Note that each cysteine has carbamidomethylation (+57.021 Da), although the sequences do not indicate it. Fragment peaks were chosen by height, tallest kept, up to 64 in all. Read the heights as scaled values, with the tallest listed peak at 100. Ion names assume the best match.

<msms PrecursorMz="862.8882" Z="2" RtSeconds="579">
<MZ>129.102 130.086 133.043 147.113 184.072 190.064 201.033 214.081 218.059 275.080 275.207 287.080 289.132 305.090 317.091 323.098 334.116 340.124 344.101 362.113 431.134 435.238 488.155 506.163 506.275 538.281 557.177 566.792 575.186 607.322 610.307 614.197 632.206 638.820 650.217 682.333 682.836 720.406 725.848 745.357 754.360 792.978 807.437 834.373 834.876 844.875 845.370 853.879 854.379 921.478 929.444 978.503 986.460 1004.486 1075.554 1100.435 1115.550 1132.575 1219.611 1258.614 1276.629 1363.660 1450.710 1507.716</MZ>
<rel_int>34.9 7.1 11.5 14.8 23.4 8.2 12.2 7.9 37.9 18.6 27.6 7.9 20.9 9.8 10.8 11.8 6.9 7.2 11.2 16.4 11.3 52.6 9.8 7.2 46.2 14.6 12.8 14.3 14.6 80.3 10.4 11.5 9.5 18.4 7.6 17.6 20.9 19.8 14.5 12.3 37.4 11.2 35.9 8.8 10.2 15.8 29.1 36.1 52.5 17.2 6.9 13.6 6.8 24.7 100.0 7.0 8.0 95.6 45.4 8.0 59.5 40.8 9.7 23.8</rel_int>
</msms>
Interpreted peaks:
147.113 → y1
275.207 → y2
435.238 → y3
506.275 → y4
607.322 → y5
720.406 → y6
807.437 → y7
921.478 → y8
978.503 → y9
1075.554 → y10
538.281 → y10++
1132.575 → y11
566.792 → y11++
1219.611 → y12
610.307 → y12++
1276.629 → y13
638.820 → y13++
1363.660 → y14
682.333 → y14++
725.848 → y15++
1507.716 → y16
754.360 → y16++
834.373 → y17++
218.059 → b2
275.080 → b3
362.113 → b4
506.163 → b6
650.217 → b8
129.102 → y1-H2O
130.086 → y1-NH3
1115.550 → y11-NH3
1258.614 → y13-H2O
745.357 → y16-H2O++
344.101 → b4-H2O
431.134 → b5-H2O
488.155 → b6-H2O
575.186 → b7-H2O
632.206 → b8-H2O
1100.435 → b13-H2O
190.064 → a2
334.116 → a4
853.879 → p-H2O++
854.379 → p-NH3++
287.080 → int CGS-H2O
289.132 → int CK
305.090 → int CGS
133.043 → Imm-C(cam)
682.836 → y14++ M+1
834.876 → y17++ M+1
Shortlist:
1) GCGSSGSGPGNSITACKK | 99%
Modifications: only the fixed ones
Chemical formula: C66H113N23O27S2
Theoretical neutral mass: 1723.7618 Da
Precursor mass error: +0.0 ppm
Intensity explained: 86%
Backbone bonds with an ion: 17 of 17
Protein: A-kinase anchor protein SPHKAP (SPHKAP, Q2M3C7)
Protein positions: 29-46
Organism: Homo sapiens
Neutral mass: 1723.762 Da
Order not shown by the fragments: none

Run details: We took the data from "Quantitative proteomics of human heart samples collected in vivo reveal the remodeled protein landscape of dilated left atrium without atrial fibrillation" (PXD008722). Species: Homo sapiens. The sample: material: right atrium biopsy; clinical group: mitral valve regurgitation; fraction: 8. Enzymatic digestion was performed using trypsin. The fragmentation method was HCD, and the measurements were made on Q Exactive.